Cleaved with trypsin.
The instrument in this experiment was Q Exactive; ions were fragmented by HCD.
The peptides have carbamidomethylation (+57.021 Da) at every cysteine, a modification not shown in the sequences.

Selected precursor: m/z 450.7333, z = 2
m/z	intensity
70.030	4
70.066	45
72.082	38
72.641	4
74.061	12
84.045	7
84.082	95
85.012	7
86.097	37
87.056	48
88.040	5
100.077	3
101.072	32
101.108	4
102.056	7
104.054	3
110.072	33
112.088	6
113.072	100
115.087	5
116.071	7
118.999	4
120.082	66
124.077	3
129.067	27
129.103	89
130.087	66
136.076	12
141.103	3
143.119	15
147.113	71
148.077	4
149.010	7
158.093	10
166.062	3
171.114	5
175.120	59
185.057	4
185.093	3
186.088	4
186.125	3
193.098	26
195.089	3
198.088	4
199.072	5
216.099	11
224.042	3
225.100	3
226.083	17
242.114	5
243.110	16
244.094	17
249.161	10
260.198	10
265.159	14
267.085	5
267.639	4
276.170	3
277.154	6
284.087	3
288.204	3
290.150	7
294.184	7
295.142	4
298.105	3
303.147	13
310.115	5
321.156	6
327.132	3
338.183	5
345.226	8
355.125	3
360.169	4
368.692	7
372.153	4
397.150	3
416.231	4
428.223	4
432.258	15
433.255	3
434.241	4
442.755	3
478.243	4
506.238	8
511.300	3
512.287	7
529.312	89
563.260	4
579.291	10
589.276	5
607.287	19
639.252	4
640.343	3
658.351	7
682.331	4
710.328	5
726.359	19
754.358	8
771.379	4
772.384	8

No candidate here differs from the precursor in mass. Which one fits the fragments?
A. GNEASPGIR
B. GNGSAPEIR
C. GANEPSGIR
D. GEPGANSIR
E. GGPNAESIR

The answer is GANEPSGIR, option C. How many b and y ions does each candidate match? 6 for A, 2 for B, 10 for C, 2 for D and 2 for E.

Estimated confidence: high
Annotated peaks: y5 at 529.31, y1 at 175.12, imm. N at 87.06, imm. P at 70.07, imm. L/I at 86.10, a2 at 101.07, b2 at 129.07, b3-17 at 226.08, b3 at 243.11, y4 at 432.26, y5^2 at 265.16, y1-17 at 158.09, y3 at 345.23, imm. E at 102.06, imm. E-18 at 84.05, y6 at 658.35, y5-17 at 512.29, imm. R-17 at 112.09, internal PSG at 242.11, b4 at 372.15, b3-18 at 225.10, b4-17 at 355.13, y6-18 at 640.34, y5-18 at 511.30, y2 at 288.20